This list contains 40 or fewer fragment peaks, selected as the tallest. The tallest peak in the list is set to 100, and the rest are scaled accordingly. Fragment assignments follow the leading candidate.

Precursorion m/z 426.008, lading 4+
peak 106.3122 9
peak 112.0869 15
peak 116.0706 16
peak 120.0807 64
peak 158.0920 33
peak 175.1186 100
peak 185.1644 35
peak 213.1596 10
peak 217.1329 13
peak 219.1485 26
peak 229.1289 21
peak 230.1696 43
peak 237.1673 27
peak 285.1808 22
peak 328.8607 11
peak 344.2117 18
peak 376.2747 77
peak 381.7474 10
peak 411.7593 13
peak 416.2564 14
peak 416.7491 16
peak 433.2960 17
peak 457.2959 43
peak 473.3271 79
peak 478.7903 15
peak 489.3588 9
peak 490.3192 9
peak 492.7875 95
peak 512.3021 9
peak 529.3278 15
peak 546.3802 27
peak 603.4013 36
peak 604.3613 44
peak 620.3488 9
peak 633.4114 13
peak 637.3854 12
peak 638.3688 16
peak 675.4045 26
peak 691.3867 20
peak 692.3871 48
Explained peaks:
376.2747: y1
473.3271: y2
237.1673: y2++
285.1808: b3+++
492.7875: b4++
328.8607: b4+++
120.0807: imm. F
230.1696: whole tag
Ranked matches: {"(+229.16)-HK(+229.16)EMPFPK(+229.16)": 0.90}
Formula: C71[13C]12H132N15[15N]3O17S
Calculated monoisotopic mass: 1700.0052 Da
Explained intensity: 37%
Bond coverage: 4 of 7
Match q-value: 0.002
Taxon: Bos taurus
Measured neutral mass: 1700.003 Da
Order not fixed by the main ion series: H1-E3, P5-F6

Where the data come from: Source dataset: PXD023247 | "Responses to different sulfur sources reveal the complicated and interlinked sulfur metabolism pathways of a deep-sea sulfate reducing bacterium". Material from Oceanidesulfovibrio marinus was analysed. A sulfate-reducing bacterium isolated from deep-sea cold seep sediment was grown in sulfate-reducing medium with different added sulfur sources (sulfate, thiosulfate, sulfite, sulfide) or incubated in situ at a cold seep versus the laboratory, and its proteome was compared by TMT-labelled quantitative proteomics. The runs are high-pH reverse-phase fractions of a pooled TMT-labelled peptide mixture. Sample details: run type: fraction series; strain: CS1; material: cells. The protease used was trypsin. Mass spectrometer: Q Exactive Plus. Fragmentation method: HCD.